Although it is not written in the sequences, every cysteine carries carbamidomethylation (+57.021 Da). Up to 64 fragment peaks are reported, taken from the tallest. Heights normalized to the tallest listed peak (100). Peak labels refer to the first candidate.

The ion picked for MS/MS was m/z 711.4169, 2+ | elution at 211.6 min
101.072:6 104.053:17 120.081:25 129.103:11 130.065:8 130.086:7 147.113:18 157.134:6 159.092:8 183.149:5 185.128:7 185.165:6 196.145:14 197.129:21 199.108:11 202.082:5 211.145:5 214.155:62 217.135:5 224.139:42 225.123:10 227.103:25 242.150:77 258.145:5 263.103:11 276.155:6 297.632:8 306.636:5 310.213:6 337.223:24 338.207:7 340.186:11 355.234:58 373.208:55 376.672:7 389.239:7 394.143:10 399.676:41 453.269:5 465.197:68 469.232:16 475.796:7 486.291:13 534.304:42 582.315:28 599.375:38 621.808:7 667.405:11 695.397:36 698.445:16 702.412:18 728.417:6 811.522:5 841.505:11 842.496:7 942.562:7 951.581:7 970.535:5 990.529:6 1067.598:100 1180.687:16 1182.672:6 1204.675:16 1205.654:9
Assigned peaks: y9 1067.598, b2 242.150, a2 214.155, b3 355.234, y3 373.208, y9(2+) 534.304, b2-H2O 224.139, y5 599.375, int PELELL 695.397, int PELEL 582.315, int PE 227.103, b3-H2O 337.223, precursor-H2O(2+) 702.412, y1 147.113, y10 1180.687, int PELE 469.232, y4 486.291, y7 841.505, y1-H2O 129.103, int IPE 340.186, int PE-CO 199.108, b2-NH3 225.123, b3-NH3 338.207, y1-NH3 130.086, y2 276.155, y6 728.417, a1 101.072, int IP-CO 183.149, int IP 211.145, y2-H2O 258.145, int LIPE 453.269
What it could be:
#1 QLIPELELLPEK (prob. 0.99)
Mods: none; Precursor error: +1.1 ppm; Backbone bonds with an ion: 9 of 11; Measured neutral mass: 1420.819 Da; Order not shown by the fragments: Q1-L2, P4-E5

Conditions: Sampled organism(s): Homo sapiens. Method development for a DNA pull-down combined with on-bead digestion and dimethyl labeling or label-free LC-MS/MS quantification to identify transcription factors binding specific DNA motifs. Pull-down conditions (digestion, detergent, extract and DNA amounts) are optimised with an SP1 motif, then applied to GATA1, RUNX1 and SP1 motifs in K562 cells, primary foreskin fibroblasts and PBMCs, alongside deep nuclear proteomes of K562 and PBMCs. Which fragmentation method? HCD.